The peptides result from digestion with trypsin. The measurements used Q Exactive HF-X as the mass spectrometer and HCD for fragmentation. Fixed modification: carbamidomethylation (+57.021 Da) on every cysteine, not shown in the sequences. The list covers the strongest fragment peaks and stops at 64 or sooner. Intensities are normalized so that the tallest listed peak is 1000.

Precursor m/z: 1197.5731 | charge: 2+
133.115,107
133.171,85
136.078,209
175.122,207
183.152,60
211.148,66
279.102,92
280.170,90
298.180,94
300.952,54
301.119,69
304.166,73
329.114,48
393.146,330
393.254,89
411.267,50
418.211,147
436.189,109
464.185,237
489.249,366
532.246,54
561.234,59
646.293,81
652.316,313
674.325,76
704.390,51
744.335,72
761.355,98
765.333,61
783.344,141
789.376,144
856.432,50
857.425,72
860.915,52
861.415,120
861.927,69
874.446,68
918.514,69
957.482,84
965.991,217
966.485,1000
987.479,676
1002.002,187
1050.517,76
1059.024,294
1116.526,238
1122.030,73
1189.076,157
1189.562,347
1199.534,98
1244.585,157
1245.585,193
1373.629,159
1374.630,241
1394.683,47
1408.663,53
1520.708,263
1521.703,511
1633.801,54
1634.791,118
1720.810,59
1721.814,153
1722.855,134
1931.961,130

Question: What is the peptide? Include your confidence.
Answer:
1. YDNAPLSIFEQEPTHYANER	99%

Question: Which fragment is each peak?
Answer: imm(Y) at 136.08, y1 at 175.12, b2 at 279.10, PLS-H2O internal at 280.17, PLS internal at 298.18, DNA internal at 301.12, y2 at 304.17, b3 at 393.15, PLSI internal at 411.27, y3 at 418.21, a4 at 436.19, b4 at 464.19, y4 at 489.25, b5 at 561.23, y5 at 652.32, b6 at 674.33, b7-NH3 at 744.34, b7 at 761.36, y6 at 789.38, b8-H2O at 856.43, b8-NH3 at 857.43, y14 2+ at 860.92, b8 at 874.45, y16 2+ at 965.99, y8 at 987.48, y9 at 1116.53, y10 at 1244.59, y10 M+1 at 1245.59, y11 at 1373.63, y11 M+1 at 1374.63, y12 at 1520.71, y14 at 1720.81

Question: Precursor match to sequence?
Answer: Calculated m/z 1197.5535 implies an error of +16.4 ppm.